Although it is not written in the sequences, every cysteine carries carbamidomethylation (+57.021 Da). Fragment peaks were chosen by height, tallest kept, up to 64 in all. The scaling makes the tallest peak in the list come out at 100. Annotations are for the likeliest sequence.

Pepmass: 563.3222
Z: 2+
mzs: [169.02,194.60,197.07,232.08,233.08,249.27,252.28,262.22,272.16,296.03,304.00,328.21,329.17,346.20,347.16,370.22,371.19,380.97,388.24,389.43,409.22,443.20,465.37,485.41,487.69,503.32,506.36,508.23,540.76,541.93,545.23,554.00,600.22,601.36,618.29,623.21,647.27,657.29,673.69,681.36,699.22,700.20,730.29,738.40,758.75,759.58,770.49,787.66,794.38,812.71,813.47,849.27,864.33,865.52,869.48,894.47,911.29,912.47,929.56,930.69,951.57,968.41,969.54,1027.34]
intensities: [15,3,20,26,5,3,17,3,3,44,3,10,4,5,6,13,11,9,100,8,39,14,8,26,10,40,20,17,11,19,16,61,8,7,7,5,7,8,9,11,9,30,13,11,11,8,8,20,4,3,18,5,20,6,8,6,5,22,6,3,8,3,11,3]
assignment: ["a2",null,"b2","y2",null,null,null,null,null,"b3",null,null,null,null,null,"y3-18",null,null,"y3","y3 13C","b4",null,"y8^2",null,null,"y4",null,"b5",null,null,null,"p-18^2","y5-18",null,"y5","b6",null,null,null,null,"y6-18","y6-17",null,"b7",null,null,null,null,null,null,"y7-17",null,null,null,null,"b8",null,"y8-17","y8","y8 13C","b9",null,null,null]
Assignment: (+26)-AVVIVDDRGR, fairly confident
Monoisotopic mass: 1124.6302 Da
Precursor error: -0.3 ppm
Explained intensity: 59%
Bond coverage: 8 of 9

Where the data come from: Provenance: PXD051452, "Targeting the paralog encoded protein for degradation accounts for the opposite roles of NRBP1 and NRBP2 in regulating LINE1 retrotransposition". Sample source (organism): Homo sapiens. Digestion enzyme: trypsin. Low-resolution MS/MS; allow 0.5 m/z on fragment masses.